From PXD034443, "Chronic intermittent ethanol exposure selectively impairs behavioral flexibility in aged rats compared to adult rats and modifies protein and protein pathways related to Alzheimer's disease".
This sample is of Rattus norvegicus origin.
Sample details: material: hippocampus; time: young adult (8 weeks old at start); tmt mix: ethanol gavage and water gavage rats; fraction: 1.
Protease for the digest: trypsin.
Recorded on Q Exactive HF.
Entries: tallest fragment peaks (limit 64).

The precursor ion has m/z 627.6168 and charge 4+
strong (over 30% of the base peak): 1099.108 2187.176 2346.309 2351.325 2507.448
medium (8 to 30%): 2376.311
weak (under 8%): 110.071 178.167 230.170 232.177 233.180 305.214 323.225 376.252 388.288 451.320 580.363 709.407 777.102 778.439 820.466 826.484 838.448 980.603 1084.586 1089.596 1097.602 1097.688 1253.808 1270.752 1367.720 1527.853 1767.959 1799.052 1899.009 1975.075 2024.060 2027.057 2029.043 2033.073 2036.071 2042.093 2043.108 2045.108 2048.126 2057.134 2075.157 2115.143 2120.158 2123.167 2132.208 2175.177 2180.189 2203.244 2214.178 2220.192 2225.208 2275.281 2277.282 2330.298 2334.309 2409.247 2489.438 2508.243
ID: [+304.2071]-AGK[+304.2071]DEQK[+304.2071]EEEK[+304.2071]
Reliability: 90%
Runners-up: none
PTMs: a TMTpro tag on the N-terminus, a TMTpro tag on K3, a TMTpro tag on K7 and a TMTpro tag on K11; Elemental formula: C84[13C]28H187N19[15N]8O35; Share of listed intensity explained: 22%; Bonds covered: 7 of 10; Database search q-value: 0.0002; From protein: Neurofilament medium polypeptide (Nefm, P12839); Position in protein: 622-632
Peaks accounted for:
mz,ion
305.214,cleaved tag
376.252,b1+
451.320,y1+
580.363,y2+
709.407,y3+
838.448,y4+
980.603,b4+
1270.752,y5+
1527.853,y7+
1799.052,b8+
2057.134,b10+
2132.208,y10+
2507.448,prec+